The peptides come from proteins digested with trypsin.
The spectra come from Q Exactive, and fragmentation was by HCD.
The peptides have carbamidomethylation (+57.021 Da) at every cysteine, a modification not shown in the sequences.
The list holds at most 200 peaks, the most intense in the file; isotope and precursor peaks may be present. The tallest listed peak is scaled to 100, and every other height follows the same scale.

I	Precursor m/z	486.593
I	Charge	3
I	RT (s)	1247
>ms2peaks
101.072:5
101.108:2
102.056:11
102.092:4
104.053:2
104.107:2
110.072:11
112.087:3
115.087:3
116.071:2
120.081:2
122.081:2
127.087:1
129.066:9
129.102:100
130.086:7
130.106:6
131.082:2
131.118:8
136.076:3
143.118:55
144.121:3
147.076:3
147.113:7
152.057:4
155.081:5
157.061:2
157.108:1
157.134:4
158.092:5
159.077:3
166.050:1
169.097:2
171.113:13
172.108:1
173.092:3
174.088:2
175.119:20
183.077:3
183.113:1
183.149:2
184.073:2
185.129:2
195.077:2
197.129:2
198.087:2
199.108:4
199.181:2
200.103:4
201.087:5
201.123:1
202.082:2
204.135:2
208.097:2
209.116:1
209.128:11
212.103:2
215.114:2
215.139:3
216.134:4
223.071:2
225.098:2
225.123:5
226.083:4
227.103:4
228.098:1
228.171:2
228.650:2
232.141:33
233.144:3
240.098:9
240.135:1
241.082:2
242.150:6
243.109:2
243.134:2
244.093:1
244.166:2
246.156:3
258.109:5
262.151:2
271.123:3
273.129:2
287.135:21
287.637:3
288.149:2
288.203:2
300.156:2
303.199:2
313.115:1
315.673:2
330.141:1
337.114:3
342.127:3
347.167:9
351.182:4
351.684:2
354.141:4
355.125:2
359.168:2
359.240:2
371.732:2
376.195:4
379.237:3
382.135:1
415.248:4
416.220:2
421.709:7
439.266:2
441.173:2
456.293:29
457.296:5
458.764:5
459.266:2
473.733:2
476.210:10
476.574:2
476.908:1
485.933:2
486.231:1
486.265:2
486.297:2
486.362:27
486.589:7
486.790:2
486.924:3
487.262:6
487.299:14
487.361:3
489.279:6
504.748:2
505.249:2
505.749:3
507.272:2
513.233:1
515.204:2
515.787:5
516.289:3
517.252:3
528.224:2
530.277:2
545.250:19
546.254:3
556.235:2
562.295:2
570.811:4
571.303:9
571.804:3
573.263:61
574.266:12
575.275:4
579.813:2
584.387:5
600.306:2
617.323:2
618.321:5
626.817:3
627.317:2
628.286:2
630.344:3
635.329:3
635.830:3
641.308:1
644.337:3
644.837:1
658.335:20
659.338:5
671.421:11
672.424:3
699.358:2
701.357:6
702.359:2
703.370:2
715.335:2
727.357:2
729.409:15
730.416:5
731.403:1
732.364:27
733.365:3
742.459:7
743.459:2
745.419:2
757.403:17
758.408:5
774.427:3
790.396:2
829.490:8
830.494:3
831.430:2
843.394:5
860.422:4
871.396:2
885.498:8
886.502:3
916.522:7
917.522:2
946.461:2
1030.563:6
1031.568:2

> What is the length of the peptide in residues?
Peptide length = 14 residues.

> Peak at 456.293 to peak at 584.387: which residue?
A residue mass of 128.095, that of lysine (K), matches the observed gap of 128.094.

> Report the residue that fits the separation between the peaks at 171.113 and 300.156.
The gap equals 129.043 and corresponds to glutamate (E), which has a residue mass of 129.043.

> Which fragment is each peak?
imm(Q) (101.072) | imm(K) (101.108) | imm(E) (102.056) | imm(R-NH3) (112.087) | a2+ (143.118) | a2+ isotope (144.121) | y1-H2O+ (157.108) | y1-NH3+ (158.092) | b2+ (171.113) | y1+ (175.119) | y4++ (228.650) | y2+ (246.156) | b3+ (300.156) | internal-QNS (330.141) | y3+ (359.240) | y7++ (371.732) | y8++ (415.248) | y4-NH3+ (439.266) | y4+ (456.293) | y4+ isotope (457.296) | y9++ (458.764) | y9++ isotope (459.266) | y10-NH3++ (507.272) | y10++ (515.787) | y10++ isotope (516.289) | y11-H2O++ (570.811) | y11-NH3++ (571.303) | y11-NH3++ isotope (571.804) | y11++ (579.813) | y5+ (584.387) | y12-H2O++ (635.329) | y12-H2O++ isotope (635.830) | y12++ (644.337) | y12++ isotope (644.837) | y6+ (671.421) | y6+ isotope (672.424) | y7+ (742.459) | y7+ isotope (743.459) | y8+ (829.490) | y8+ isotope (830.494) | y9+ (916.522) | y9+ isotope (917.522) | y10+ (1030.563) | y10+ isotope (1031.568)

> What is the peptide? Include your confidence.
GLEQNSSASKPLAR (very likely)

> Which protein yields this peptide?
acetyl-CoA C-acetyltransferase (A0A1I8FS36), residues 667 to 680; the same sequence is also encoded elsewhere (other genes: 5).

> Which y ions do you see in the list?
y1, y2, y3, y4, y5, y6, y7, y8, y9, y10, y11 and y12.

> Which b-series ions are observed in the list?
b2 and b3.